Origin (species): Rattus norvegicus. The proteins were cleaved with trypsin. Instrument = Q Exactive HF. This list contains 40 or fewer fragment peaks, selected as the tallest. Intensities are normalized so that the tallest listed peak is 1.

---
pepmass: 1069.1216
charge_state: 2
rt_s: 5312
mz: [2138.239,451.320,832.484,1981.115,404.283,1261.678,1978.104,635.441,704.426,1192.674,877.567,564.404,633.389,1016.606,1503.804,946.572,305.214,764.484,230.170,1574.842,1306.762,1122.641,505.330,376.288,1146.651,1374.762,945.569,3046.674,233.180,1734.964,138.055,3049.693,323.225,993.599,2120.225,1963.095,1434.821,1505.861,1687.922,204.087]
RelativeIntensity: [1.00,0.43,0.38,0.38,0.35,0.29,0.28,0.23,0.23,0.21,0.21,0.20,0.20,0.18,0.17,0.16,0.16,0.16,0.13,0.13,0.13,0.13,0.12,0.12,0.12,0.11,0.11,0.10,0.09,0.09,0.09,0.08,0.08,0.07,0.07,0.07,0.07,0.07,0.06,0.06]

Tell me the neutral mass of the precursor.
Using (m/z − 1.00728) × 2, the mass is 2136.229 Da.

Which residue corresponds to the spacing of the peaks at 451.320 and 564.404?
The residue matching the gap of 113.084 is leucine or isoleucine (L/I), residue mass 113.084.

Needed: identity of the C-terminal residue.
It is lysine (K).

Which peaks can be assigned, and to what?
  451.320 y1
  564.404 y2
  635.441 y3
  764.484 y4
  877.567 y5
  1192.674 y8
  404.283 b1
  505.330 b2
  633.389 b3
  704.426 b4
  832.484 b5
  945.569 b6
  1016.606 b7
  376.288 a1
  305.214 cleaved tag

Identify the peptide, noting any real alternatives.
#1 (tmtpro)-VTQAQLAEDIEALK(tmtpro), 99%

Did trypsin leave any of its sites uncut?
No, none.

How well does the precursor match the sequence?
The theoretical m/z is 1069.1216, which gives an error of 0.0 ppm.